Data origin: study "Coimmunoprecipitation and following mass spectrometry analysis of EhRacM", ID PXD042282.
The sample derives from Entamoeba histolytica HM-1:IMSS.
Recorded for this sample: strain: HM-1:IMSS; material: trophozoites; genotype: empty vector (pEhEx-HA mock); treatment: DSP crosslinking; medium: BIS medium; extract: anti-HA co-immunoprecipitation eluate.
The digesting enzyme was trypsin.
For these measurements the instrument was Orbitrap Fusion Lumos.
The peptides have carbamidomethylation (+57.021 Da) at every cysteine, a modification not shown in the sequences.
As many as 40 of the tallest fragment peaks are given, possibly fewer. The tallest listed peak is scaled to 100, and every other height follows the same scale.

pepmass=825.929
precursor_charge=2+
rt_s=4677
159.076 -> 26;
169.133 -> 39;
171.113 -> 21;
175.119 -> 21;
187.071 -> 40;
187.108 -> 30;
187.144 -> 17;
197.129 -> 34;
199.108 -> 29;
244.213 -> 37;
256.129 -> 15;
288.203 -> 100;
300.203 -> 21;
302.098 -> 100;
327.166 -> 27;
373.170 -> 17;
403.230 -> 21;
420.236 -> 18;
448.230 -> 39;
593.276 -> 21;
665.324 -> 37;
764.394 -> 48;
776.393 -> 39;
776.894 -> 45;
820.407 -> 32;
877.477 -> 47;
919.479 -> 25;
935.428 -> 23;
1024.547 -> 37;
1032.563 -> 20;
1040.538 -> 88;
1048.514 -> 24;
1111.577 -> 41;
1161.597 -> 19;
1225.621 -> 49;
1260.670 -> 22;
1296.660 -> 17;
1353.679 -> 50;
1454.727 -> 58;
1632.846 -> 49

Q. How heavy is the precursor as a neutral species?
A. With 1.00728 as the proton mass, (m/z − 1.00728) × 2 = 1649.843 Da.

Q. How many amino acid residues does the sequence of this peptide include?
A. The peptide has 15 residues.

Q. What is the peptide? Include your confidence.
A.
* VPTGANSFIVFDDLR (prob. 99%)

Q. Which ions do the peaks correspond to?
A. internal-TG (159.076) | a_2 (169.133) | internal-PT-CO (171.113) | y_1 (175.119) | b_2 (197.129) | internal-PT (199.108) | internal-PTG (256.129) | y_2 (288.203) | internal-PTGA (327.166) | y_3 (403.230) | y_5 (665.324) | y_6 (764.394) | y_14²⁺ (776.393) | y_14²⁺ M+1 (776.894) | y_7 (877.477) | y_8 (1024.547) | y_9 (1111.577) | y_10 (1225.621) | y_11 (1296.660) | y_12 (1353.679) | y_13 (1454.727)

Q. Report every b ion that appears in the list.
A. b2.

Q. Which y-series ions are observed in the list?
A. y1, y2, y3, y5, y6, y7, y8, y9, y10, y11, y12, y13 and y14.

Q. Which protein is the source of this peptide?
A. dolichyl-diphosphooligosaccharide--protein glycotransferase (EHI_118880, C4LYN6), residues 494 to 508.

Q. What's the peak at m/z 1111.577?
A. m/z 1111.577 is assigned as y_9, that is, the last 9 residues (SFIVFDDLR), charge 1+.